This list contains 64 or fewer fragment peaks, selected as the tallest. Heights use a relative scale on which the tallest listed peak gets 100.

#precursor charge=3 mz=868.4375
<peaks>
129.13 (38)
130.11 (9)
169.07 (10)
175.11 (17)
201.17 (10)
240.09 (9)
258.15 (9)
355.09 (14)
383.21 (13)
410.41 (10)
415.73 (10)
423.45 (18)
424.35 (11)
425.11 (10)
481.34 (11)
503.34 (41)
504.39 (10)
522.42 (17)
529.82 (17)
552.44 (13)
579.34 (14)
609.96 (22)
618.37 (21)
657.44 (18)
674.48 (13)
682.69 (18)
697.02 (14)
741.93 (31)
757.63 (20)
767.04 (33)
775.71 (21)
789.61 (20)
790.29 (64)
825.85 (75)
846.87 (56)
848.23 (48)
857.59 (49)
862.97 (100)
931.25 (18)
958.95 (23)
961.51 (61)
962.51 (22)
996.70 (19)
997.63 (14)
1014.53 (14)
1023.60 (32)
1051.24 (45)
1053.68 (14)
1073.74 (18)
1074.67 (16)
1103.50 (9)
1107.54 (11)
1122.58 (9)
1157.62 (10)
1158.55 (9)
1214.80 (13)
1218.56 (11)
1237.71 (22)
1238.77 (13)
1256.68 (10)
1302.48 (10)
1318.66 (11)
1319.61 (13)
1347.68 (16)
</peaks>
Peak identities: 129.13 y(1)-H2O, 201.17 y(2)-NH3, 423.45 y(7)++, 481.34 b(9)++, 503.34 y(4), 504.39 y(4) isotope, 529.82 b(10)++, 552.44 y(9)++, 579.34 b(11)++, 609.96 y(10)++, 618.37 y(5), 674.48 y(11)++, 741.93 b(14)-H2O++, 848.23 b(8), 961.51 b(9), 962.51 b(9) isotope, 1051.24 b(19)++, 1103.50 y(9), 1157.62 b(11), 1158.55 b(11) isotope, 1218.56 y(10), 1256.68 b(12), 1347.68 y(11)
Possible sequences:
1) ARYPSGSEIPVVEDEEKVDERAK 99%
Mods: none
Chemical formula: C111H179N31O41
Matched intensity: 36%
Precursor neutral mass: 2602.291 Da

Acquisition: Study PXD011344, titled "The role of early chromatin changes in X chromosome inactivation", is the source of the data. The sample is from Mus musculus. Recorded for this sample: strain: TX1072 female embryonic stem cell line or derived clone; material: embryonic stem cell nuclear extract; extract: anti-FLAG immunoprecipitation, on-bead digest. The protease here was trypsin. These are HCD spectra acquired on Orbitrap Fusion. Fragment m/z values are accurate only to about 0.5.